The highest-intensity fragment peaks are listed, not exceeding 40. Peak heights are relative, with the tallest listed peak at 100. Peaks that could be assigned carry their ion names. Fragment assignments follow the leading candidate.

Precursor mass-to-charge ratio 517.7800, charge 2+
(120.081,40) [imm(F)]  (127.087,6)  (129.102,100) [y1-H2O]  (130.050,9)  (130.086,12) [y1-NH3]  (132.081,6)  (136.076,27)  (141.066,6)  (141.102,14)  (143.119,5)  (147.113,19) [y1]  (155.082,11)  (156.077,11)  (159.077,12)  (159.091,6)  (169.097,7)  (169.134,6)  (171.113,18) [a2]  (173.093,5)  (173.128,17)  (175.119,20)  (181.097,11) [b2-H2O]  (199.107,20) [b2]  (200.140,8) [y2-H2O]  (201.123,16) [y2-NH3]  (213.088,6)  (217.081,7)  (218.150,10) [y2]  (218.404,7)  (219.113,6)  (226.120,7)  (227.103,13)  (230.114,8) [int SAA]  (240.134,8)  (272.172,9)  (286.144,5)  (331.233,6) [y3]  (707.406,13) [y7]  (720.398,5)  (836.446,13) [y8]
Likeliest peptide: TPESAAFLAK
Conf.: secure
PTMs: none
Chemical formula: C47H75N11O15
Monoisotopic mass: 1033.5444 Da
Matched intensity: 55%
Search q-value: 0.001
Observed mass: 1033.545 Da
Termini: one end was not made by the enzyme
Order not fixed by the main ion series: T1-P2, S4-F7

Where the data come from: Experimental condition: material: conidial surface peptides (trypsin shaving); medium: potato dextrose agar. Digestion: trypsin. The mass spectrometer used for acquisition was Q Exactive HF.